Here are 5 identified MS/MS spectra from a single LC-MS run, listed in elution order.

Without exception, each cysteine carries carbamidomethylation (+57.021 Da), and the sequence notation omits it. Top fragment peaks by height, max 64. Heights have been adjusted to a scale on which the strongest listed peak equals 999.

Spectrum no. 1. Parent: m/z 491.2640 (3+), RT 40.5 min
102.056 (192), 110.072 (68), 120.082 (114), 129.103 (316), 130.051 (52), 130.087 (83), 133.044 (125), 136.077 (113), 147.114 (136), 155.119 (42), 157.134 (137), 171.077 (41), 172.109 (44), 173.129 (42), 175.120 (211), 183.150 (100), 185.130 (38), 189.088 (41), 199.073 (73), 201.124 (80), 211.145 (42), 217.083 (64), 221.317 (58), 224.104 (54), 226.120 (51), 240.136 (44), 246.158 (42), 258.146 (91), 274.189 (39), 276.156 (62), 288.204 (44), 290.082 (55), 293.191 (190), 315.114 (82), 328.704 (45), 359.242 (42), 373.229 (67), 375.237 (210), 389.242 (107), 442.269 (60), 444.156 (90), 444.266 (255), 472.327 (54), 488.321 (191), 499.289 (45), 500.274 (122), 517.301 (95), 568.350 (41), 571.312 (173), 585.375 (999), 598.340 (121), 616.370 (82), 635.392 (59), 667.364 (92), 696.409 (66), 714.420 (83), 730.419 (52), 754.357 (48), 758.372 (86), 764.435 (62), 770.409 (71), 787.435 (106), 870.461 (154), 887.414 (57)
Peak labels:
  175.12 y1
  274.19 y2
  375.24 y3
  488.32 y4
  585.38 y5
  293.19 y5++
  714.42 y6
  373.23 b3
  444.27 b4
  598.34 b6
  758.37 b7
  887.41 b8
  568.35 y5-NH3
  696.41 y6-H2O
  226.12 int APG
  315.11 int PGC
  444.16 int PGCE
  102.06 E immonium
  133.04 C(cam) immonium
Putative IDs: {"KLMAPGCEPLTVR": "near certain"}
Theoretical neutral mass: 1470.7687 Da
Bonds covered: 9 of 12
Residues whose order the peaks leave open: K1-M3, P5-G6
Likely interfering peptide: TDEYLLAR [z=2] - b2 217.08, y2 246.16, y3 359.24, y4 472.33, y5 635.39, y6 764.44

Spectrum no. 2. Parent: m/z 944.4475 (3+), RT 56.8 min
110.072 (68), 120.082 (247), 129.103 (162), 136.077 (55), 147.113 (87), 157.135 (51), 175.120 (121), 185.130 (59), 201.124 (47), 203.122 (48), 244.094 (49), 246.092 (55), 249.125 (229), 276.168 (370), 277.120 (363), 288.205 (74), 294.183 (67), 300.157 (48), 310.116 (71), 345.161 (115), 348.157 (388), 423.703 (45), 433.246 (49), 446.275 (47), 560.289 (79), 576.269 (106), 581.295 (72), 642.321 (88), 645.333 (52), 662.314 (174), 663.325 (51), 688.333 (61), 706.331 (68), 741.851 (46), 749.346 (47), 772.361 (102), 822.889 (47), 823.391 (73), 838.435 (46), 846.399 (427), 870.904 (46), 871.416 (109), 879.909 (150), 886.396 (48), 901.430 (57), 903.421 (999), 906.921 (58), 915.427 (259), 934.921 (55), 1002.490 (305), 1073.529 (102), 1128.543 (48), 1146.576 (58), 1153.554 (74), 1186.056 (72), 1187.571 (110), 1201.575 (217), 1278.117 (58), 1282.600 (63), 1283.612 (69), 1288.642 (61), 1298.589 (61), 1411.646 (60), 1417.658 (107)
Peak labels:
  175.12 y1
  276.17 y2
  662.31 y6
  749.35 y7
  846.40 y8
  423.70 y8++
  903.42 y9
  1002.49 y10
  1073.53 y11
  1187.57 y12
  1417.66 y14
  1128.54 y21++
  1186.06 y22++
  1278.12 y24++
  277.12 b2
  348.16 b3
  576.27 b5
  1146.58 b10
  642.32 b11++
  772.36 b13++
  822.89 b14++
  879.91 b15++
  915.43 b16++
  886.40 y9-NH3
  934.92 y18-NH3++
  870.90 b15-H2O++
  906.92 b16-NH3++
  249.13 a2
  157.14 int AL-CO
  185.13 int AL
  300.16 int ALD
  110.07 H immonium
  120.08 F immonium
  823.39 b14++ isotope
Putative IDs: {"FEALDIEKAEHMETNAVGPSPSSDTR": "near certain"}
Theoretical neutral mass: 2830.3080 Da
Bonds covered: 17 of 25
Residues whose order the peaks leave open: F1-E2, I6-E10, P21-D24

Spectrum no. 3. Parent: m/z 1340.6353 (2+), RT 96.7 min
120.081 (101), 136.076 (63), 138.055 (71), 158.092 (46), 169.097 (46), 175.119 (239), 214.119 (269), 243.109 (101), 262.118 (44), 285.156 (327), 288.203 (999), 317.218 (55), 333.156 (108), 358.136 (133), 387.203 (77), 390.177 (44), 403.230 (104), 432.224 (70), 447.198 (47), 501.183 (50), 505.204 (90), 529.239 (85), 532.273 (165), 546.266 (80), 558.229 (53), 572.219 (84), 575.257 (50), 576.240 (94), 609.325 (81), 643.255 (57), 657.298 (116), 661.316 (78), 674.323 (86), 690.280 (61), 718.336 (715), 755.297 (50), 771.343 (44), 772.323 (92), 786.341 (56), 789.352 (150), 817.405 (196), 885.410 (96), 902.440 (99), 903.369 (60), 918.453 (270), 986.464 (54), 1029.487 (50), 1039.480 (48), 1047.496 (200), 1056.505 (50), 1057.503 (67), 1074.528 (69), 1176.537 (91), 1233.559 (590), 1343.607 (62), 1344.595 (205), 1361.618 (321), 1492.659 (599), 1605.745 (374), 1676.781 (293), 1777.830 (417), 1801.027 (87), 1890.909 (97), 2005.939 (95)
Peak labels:
  175.12 y1
  288.20 y2
  403.23 y3
  532.27 y4
  661.32 y5
  718.34 y6
  817.41 y7
  918.45 y8
  1047.50 y9
  1176.54 y10
  1233.56 y11
  1361.62 y12
  1492.66 y13
  1605.75 y14
  1676.78 y15
  1777.83 y16
  1890.91 y17
  2005.94 y18
  214.12 b2
  285.16 b3
  432.22 b4
  546.27 b5
  674.32 b6
  789.35 b7
  902.44 b8
  1074.53 b10
  158.09 y1-NH3
  1029.49 y9-H2O
  1343.61 y12-H2O
  1344.60 y12-NH3
  529.24 b5-NH3
  657.30 b6-NH3
  771.34 b7-H2O
  772.32 b7-NH3
  885.41 b8-NH3
  986.46 b9-NH3
  1056.51 b10-H2O
  1057.50 b10-NH3
  243.11 int NQ
  262.12 int FN
  333.16 int NAF
  358.14 int NQD
  390.18 int FNQ
  447.20 int NAFN
  505.20 int FNQD
  120.08 F immonium
Putative IDs: {"VNAFNQDITALMQGEETVGEEDIR isolated at M+1": "very likely"}
Theoretical neutral mass: 2678.2494 Da
Bonds covered: 22 of 23
Residues whose order the peaks leave open: V1-N2

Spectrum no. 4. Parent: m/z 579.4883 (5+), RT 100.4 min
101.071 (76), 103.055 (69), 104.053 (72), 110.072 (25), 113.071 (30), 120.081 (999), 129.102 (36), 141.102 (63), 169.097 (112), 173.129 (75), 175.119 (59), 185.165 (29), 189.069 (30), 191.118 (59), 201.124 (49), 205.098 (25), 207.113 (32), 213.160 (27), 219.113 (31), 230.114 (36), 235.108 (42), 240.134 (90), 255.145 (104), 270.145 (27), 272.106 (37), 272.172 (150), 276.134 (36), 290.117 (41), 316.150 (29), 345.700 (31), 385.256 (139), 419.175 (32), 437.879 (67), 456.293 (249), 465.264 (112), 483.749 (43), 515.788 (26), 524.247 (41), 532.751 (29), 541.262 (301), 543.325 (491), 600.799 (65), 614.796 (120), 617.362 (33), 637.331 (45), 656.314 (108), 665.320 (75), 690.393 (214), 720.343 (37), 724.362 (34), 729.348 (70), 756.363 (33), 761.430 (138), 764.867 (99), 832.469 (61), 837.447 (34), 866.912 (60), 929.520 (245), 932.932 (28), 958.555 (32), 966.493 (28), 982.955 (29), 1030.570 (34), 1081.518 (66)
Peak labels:
  175.12 y1
  272.17 y2
  385.26 y3
  456.29 y4
  543.33 y5
  690.39 y6
  345.70 y6++
  761.43 y7
  832.47 y8
  929.52 y9
  465.26 y9++
  1030.57 y10
  515.79 y10++
  524.25 b4
  637.33 b5
  724.36 b6
  837.45 b7
  966.49 b8
  483.75 b8++
  1081.52 b9
  541.26 b9++
  614.80 b10++
  665.32 b11++
  729.35 b12++
  764.87 b13++
  866.91 b15++
  982.96 b17++
  255.15 y2-NH3
  240.13 b2-H2O
  532.75 b9-NH3++
  656.31 b11-H2O++
  720.34 b12-H2O++
  141.10 int PA-CO
  169.10 int PA
  173.13 int LS-CO
  189.07 int GM
  191.12 int AF-CO
  201.12 int LS
  205.10 int FG
  207.11 int FS-CO
  219.11 int AF
  230.11 int TQ
  235.11 int FS
  270.15 int TPA
  272.11 int GMT-H2O
  276.13 int AFG
  290.12 int GMT
  101.07 Q immonium
  104.05 M immonium
  110.07 H immonium
  120.08 F immonium
Putative IDs: {"KEEHLSIEDFTQAFGMTPAAFSALPR": "near certain"}
Theoretical neutral mass: 2892.4116 Da
Bonds covered: 21 of 25
Residues whose order the peaks leave open: K1-H4, F14-G15

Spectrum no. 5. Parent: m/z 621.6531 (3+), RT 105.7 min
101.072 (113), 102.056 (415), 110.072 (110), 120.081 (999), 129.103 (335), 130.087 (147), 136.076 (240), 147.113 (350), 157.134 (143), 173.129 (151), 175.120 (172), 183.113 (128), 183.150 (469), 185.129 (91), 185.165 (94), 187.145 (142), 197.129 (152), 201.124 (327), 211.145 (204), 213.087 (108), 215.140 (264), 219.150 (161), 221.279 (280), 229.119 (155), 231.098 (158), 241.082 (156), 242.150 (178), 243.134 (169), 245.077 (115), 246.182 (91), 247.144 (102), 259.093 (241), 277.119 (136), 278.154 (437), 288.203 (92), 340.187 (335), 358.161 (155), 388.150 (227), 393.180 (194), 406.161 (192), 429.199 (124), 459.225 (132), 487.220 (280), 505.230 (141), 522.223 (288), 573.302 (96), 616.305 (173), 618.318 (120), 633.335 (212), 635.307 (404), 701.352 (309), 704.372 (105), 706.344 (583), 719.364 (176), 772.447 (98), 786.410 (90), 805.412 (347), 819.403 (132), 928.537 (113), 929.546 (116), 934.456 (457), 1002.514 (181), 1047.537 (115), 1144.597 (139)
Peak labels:
  147.11 y1
  278.15 y2
  393.18 y3
  522.22 y4
  635.31 y5
  706.34 y6
  805.41 y7
  934.46 y8
  1047.54 y9
  1144.60 y10
  259.09 b2
  406.16 b3
  505.23 b4
  618.32 b5
  719.36 b6
  129.10 y1-H2O
  130.09 y1-NH3
  241.08 b2-H2O
  388.15 b3-H2O
  487.22 b4-H2O
  701.35 b6-H2O
  102.06 a1
  231.10 a2
  157.13 int AI-CO
  183.15 int PI-CO
  185.13 int AI
  187.15 int LT-CO
  197.13 int LT-H2O
  201.12 int EV-CO
  211.15 int PI
  215.14 int LT
  219.15 int FV-CO
  229.12 int EV
  243.13 int IE
  245.08 int ED
  247.14 int FV
  277.12 int EF
  340.19 int PIE
  358.16 int IED
  429.20 int AIED
  120.08 F immonium
Putative IDs: {"EEFVLTPIEVAIEDMK": "near certain"}
Theoretical neutral mass: 1861.9383 Da
Bonds covered: 14 of 15
Residues whose order the peaks leave open: none

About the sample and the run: The analysed material came from Homo sapiens. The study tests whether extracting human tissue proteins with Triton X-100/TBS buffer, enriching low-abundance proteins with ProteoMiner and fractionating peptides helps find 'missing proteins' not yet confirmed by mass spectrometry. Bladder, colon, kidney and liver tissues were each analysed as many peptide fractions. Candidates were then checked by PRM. Sample conditions: material: kidney tissue; method: LC-MS/MS, Q Exactive HF. The proteins had been digested by trypsin. Fragmented using HCD.